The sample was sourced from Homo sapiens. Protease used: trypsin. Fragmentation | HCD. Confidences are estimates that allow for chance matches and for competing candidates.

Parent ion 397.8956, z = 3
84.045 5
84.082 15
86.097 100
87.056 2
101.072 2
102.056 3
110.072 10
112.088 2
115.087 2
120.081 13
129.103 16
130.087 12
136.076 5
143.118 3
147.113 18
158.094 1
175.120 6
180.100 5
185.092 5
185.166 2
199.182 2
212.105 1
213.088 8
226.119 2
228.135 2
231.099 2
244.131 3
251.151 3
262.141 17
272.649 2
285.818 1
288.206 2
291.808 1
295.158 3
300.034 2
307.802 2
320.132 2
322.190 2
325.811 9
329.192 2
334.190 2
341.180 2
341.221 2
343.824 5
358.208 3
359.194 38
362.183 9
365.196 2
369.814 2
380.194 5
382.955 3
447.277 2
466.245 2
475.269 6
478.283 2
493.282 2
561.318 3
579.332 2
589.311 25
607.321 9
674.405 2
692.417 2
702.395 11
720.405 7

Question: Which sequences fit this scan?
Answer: ELHINLIPN[Deamidated]K
Est. probability: 99%

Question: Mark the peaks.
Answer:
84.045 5 immonium E-H2O
84.082 15 immonium K-NH3
86.097 100 immonium L/I
87.056 2 immonium N
101.072 2 unknown
102.056 3 a1+
110.072 10 immonium H
112.088 2 unknown
115.087 2 unknown
120.081 13 unknown
129.103 16 y1-H2O+
130.087 12 y1-NH3+
136.076 5 unknown
143.118 3 unknown
147.113 18 y1+
158.094 1 unknown
175.120 6 unknown
180.100 5 y3++
185.092 5 internal PN[Deamidated]-CO
185.166 2 unknown
199.182 2 unknown
212.105 1 unknown
213.088 8 internal PN[Deamidated]
226.119 2 unknown
228.135 2 internal IN
231.099 2 unknown
244.131 3 y2-H2O+
251.151 3 internal LH
262.141 17 y2+
272.649 2 unknown
285.818 1 unknown
288.206 2 unknown
291.808 1 unknown
295.158 3 b5-H2O++
300.034 2 unknown
307.802 2 unknown
320.132 2 unknown
322.190 2 unknown
325.811 9 unknown
329.192 2 unknown
334.190 2 unknown
341.180 2 y3-H2O+
341.221 2 internal INL
343.824 5 unknown
358.208 3 unknown
359.194 38 y3+
362.183 9 b3-H2O+
365.196 2 internal HIN
369.814 2 unknown
380.194 5 b3+
382.955 3 unknown
447.277 2 unknown
466.245 2 unknown
475.269 6 unknown
478.283 2 unknown
493.282 2 b4+
561.318 3 unknown
579.332 2 unknown
589.311 25 b5-H2O+
607.321 9 b5+
674.405 2 unknown
692.417 2 unknown
702.395 11 b6-H2O+
720.405 7 b6+

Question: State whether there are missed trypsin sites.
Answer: No missed cleavages.

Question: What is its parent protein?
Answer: Heat shock protein HSP 90-alpha A2 (HSP90AA2P, Q14568), residues 75 to 84; it is shared, with other genes numbering 1.

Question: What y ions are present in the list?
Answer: y1, y2 and y3.

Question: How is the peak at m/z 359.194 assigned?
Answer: m/z 359.194 is assigned as y3+, that is, the last 3 residues (PNK), charge 1+.